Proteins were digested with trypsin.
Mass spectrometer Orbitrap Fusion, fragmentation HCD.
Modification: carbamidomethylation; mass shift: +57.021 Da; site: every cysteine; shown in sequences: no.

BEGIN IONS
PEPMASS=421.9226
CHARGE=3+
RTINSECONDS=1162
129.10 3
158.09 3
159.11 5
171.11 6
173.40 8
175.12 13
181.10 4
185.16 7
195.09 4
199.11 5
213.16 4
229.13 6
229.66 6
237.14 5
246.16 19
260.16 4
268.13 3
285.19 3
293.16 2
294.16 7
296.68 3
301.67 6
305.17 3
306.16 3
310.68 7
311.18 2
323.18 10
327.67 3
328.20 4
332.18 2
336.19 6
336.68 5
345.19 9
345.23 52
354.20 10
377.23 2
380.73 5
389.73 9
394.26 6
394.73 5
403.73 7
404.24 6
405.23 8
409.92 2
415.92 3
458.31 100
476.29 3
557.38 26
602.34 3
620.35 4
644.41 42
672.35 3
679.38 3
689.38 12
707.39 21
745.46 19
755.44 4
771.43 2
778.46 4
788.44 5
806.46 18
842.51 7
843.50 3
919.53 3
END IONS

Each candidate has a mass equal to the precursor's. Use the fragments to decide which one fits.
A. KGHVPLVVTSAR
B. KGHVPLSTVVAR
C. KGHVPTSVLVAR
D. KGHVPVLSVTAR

C
How many b and y ions does each candidate match? 6 for A, 8 for B, 18 for C and 6 for D.

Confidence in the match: 99%
Assignments: y1-NH3 (158.09), int VA (171.11), y1 (175.12), int PT-H2O (181.10), int VL-CO (185.16), int GH (195.09), int PT (199.11), int VL (213.16), y2-NH3 (229.13), y4++ (229.66), int HV (237.14), y2 (246.16), b5++ (260.16), int GHV (294.16), b6-H2O++ (301.67), b3-H2O (305.17), b3-NH3 (306.16), b6++ (310.68), b3 (323.18), y3-NH3 (328.20), b7-H2O++ (345.19), y3 (345.23), b7++ (354.20), b8-H2O++ (394.73), b8++ (403.73), b4-H2O (404.24), b4-NH3 (405.23), prec-H2O+++ (415.92), y4 (458.31), y5 (557.38), b6-H2O (602.34), b6 (620.35), y6 (644.41), b7-H2O (689.38), b7 (707.39), y7 (745.46), a8 (778.46), b8-H2O (788.44), b8 (806.46), y8 (842.51), b9 (919.53)